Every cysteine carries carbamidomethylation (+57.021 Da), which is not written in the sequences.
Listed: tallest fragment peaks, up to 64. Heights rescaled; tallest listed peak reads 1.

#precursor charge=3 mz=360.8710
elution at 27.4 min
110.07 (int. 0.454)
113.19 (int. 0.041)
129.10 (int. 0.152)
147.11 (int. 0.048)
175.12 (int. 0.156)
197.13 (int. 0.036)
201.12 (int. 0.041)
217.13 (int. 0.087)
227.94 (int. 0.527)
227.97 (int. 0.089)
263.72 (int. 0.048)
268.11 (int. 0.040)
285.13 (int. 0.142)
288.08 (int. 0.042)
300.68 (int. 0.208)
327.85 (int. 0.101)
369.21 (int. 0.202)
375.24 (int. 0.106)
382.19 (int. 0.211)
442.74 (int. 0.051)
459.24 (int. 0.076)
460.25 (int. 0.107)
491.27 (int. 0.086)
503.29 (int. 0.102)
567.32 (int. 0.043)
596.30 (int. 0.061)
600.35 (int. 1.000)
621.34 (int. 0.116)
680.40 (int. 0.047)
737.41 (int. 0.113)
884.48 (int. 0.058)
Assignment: VPFHPQSLR - 99%
Calculated mass: 1079.5876 Da
Intensity explained: 67%
Bond coverage: 7 of 8
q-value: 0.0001
Protein: T-cell activation inhibitor, mitochondrial isoform X1 (Tcaim, G5C206)
Protein positions: 357-365
Taxon: Heterocephalus glaber
Residues the ladder does not order: S7-L8
Fragment assignments: 110.07 H immonium | 175.12 y1 | 197.13 b2 | 201.12 internal-SL | 285.13 internal-FH | 300.68 y5++ | 327.85 y8+++ | 369.21 y6++ | 375.24 y3 | 382.19 internal-PFH | 442.74 y7++ | 491.27 y8++ | 503.29 y4 | 600.35 y5 | 737.41 y6 | 884.48 y7

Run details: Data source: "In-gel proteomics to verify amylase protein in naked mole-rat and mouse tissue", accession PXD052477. The study covers Mus musculus and Heterocephalus glaber. The sample: extract: in-gel tryptic digest. Digestion of the proteins employed trypsin. Spectra were acquired by HCD fragmentation; the instrument was Orbitrap Exploris 480.